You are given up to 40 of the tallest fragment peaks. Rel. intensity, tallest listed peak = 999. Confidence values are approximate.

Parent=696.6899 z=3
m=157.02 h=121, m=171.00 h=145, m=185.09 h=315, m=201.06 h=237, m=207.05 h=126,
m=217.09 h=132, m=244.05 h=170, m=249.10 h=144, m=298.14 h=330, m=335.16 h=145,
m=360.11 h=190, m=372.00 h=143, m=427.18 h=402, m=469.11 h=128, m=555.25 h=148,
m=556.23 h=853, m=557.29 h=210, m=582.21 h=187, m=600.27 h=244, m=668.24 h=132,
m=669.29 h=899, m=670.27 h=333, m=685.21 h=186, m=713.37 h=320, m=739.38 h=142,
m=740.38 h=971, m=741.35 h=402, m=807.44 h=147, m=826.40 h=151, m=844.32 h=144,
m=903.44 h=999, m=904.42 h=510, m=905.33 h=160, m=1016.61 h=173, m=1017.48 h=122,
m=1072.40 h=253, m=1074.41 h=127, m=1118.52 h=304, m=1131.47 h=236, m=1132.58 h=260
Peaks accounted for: {"185.09": "y1", "298.14": "y2", "427.18": "y3", "556.23": "y4", "669.29": "y5", "335.16": "y5 2+", "740.38": "y6", "903.44": "y7", "1131.47": "y9", "372.00": "b5", "244.05": "b6 2+", "600.27": "b7", "713.37": "b8", "844.32": "b9", "1072.40": "b11", "469.11": "b6-H2O", "582.21": "b7-H2O", "557.29": "y4 M+1", "670.27": "y5 M+1", "741.35": "y6 M+1", "904.42": "y7 M+1"}
Possible peptides: {"GAGGEDLIMLDIYAIEELR(+10)": "firm"}
Precursor error: -0.3 ppm
Explained intensity: 72%
From protein: Alanine--tRNA ligase, cytoplasmic (AARS1, P49588)
Position in protein: 456-474
Organism: Homo sapiens
Neutral mass: 2087.048 Da
Stretches of unproven order: G1-E5

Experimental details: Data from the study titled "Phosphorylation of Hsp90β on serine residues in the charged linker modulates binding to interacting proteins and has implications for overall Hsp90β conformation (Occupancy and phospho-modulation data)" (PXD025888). The sample is from Homo sapiens. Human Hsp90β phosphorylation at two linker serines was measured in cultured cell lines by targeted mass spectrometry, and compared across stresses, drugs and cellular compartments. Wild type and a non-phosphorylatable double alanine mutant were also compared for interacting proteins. The instrument was Orbitrap Fusion. MS2 resolution: low (0.5 m/z tolerance).